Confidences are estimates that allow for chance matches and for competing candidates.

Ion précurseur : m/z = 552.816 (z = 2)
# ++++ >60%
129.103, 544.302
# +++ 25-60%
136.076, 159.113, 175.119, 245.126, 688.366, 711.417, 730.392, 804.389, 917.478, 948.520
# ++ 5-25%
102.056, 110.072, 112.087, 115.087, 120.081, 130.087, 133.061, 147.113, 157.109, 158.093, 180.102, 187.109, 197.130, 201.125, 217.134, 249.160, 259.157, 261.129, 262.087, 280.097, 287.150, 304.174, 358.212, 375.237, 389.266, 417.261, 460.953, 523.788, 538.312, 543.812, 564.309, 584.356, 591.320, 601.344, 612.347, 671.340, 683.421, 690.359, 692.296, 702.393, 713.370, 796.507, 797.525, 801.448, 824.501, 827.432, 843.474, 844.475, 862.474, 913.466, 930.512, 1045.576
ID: RFIPSELSR
Confidence in the match: 99%
Other candidates: none in contention
Modified residues: none
Molecular formula: C49H81N15O14
Theoretical neutral mass: 1103.6087 Da
Explained intensity: 48%
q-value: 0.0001
Protein match: Uncharacterized hydrolase YOR131C (YOR131C, Q12486)
Protein's organism: Saccharomyces cerevisiae
Order not shown by the fragments: none
Identified fragments: {"imm E": 102.056, "imm R-NH3": 112.087, "imm F": 120.081, "y1-H2O": 157.109, "y1-NH3": 158.093, "y1": 175.119, "int. LS": 201.125, "y2-NH3": 245.126, "b2-NH3": 287.150, "b2": 304.174, "y3-NH3": 358.212, "y3": 375.237, "a3": 389.266, "b3": 417.261, "p-H2O(2+)": 543.812, "p-NH3(2+)": 544.302, "y5": 591.320, "b5": 601.344, "y6-NH3": 671.340, "y6": 688.366, "a6": 702.393, "b6-NH3": 713.370, "b6": 730.392, "y7": 801.448, "b7": 843.474, "b8": 930.512, "y8": 948.520}

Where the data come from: The sample was obtained from Saccharomyces cerevisiae. Conditions of this sample: material: mitochondria; genotype: fmp40 deletion; method: Orbitrap Exploris 480, DDA positive mode. Enzymatic digestion was performed using trypsin. Fragmented using HCD.